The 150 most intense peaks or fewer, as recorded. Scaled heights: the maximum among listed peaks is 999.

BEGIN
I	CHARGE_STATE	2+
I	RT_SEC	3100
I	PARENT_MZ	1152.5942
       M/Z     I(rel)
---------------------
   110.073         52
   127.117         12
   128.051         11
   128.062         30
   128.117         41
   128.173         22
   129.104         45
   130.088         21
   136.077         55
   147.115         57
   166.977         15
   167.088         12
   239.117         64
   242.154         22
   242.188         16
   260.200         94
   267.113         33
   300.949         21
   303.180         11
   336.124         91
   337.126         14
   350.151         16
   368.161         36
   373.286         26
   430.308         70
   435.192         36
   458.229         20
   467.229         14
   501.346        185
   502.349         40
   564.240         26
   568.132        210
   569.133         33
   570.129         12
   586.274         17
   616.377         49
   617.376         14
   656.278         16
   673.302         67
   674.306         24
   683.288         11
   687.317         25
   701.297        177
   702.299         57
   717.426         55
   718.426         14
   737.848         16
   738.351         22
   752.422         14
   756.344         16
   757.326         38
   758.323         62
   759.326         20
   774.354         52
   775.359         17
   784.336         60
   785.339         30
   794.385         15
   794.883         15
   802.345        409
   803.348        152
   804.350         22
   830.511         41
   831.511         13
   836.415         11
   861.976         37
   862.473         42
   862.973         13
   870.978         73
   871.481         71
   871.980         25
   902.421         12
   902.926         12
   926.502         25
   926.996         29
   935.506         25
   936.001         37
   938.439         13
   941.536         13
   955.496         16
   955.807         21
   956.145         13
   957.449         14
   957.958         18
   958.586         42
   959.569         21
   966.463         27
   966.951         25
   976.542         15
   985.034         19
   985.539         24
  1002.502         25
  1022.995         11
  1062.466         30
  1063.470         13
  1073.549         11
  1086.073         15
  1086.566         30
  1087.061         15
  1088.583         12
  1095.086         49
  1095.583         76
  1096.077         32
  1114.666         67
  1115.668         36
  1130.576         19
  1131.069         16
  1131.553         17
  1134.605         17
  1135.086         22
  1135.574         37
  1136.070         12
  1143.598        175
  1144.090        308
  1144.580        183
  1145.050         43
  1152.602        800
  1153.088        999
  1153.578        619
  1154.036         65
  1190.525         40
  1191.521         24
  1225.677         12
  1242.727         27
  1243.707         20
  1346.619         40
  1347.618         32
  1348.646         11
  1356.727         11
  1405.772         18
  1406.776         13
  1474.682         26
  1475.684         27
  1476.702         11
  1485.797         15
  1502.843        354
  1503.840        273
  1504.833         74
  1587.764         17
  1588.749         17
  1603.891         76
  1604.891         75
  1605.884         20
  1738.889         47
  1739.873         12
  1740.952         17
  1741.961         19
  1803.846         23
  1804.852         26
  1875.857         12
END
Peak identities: [(110.073, "H immonium"), (129.104, "y(1)-H2O"), (130.088, "y(1)-NH3"), (136.077, "Y immonium"), (147.115, "y(1)"), (239.117, "internal HT"), (242.154, "internal QL"), (242.188, "y(2)-H2O"), (260.200, "y(2)"), (267.113, "internal EH"), (336.124, "b(3)"), (337.126, "b(3) 13C"), (350.151, "internal EHT-H2O"), (368.161, "internal EHT"), (373.286, "y(3)"), (430.308, "y(4)"), (435.192, "b(4)"), (458.229, "internal QLTD"), (467.229, "internal VEHT"), (501.346, "y(5)"), (502.349, "y(5) 13C"), (564.240, "b(5)"), (616.377, "y(6)"), (617.376, "y(6) 13C"), (673.302, "a(6)"), (674.306, "a(6) 13C"), (683.288, "b(6)-H2O"), (701.297, "b(6)"), (702.299, "b(6) 13C"), (717.426, "y(7)"), (718.426, "y(7) 13C"), (737.848, "b(13)++"), (738.351, "b(13)++ 13C"), (774.354, "a(7)"), (775.359, "a(7) 13C"), (784.336, "b(7)-H2O"), (785.339, "b(7)-H2O 13C"), (794.385, "b(14)++"), (794.883, "b(14)++ 13C"), (802.345, "b(7)"), (803.348, "b(7) 13C"), (804.350, "b(7) 13C2"), (830.511, "y(8)"), (831.511, "y(8) 13C"), (861.976, "y(16)-H2O++"), (862.473, "y(16)-H2O++ 13C"), (862.973, "y(16)-H2O++ 13C2"), (870.978, "y(16)++"), (871.481, "y(16)++ 13C"), (871.980, "y(16)++ 13C2"), (902.421, "b(16)++"), (902.926, "b(16)++ 13C"), (926.502, "y(17)-H2O++"), (926.996, "y(17)-H2O++ 13C"), (935.506, "y(17)++"), (936.001, "y(17)++ 13C"), (941.536, "y(9)-NH3"), (957.449, "b(18)-H2O++"), (957.958, "b(18)-H2O++ 13C"), (966.463, "b(18)++"), (985.034, "y(18)++"), (985.539, "y(18)++ 13C"), (1022.995, "b(19)++"), (1062.466, "b(9)"), (1063.470, "b(9) 13C"), (1086.073, "y(20)-H2O++"), (1086.566, "y(20)-NH3++"), (1087.061, "y(20)-NH3++ 13C"), (1095.086, "y(20)++"), (1095.583, "y(20)++ 13C"), (1096.077, "y(20)++ 13C2"), (1114.666, "y(11)"), (1115.668, "y(11) 13C"), (1143.598, "p-H2O++"), (1144.090, "p-NH3++"), (1152.602, "p++"), (1190.525, "b(10)"), (1191.521, "b(10) 13C"), (1242.727, "y(12)"), (1346.619, "b(12)"), (1347.618, "b(12) 13C"), (1405.772, "y(13)"), (1406.776, "y(13) 13C"), (1474.682, "b(13)"), (1475.684, "b(13) 13C"), (1485.797, "y(14)-NH3"), (1502.843, "y(14)"), (1503.840, "y(14) 13C"), (1504.833, "y(14) 13C2"), (1587.764, "b(14)"), (1603.891, "y(15)"), (1604.891, "y(15) 13C"), (1605.884, "y(15) 13C2"), (1740.952, "y(16)"), (1741.961, "y(16) 13C"), (1803.846, "b(16)"), (1804.852, "b(16) 13C")]
Plausible peptides:
- DGYVEHTPYQGVQLTDAGLLK (99%)
Mods: none; Chemical formula: C103H158N26O34; Calculated mass: 2303.1434 Da; Precursor mass error: +13.2 ppm; Share of listed intensity explained: 65%; Bond coverage: 18 of 20; Protein's organism: Carnobacterium maltaromaticum; Order not fixed by the main ion series: G2-Y3, G11-V12

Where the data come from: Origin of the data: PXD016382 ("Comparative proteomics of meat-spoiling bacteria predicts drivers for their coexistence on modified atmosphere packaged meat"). Conditions of this sample: material: bacterial cells; medium: meat simulation medium; time: exponential growth phase. Digested with trypsin. Spectra from Q Exactive HF-X, fragmentation method HCD.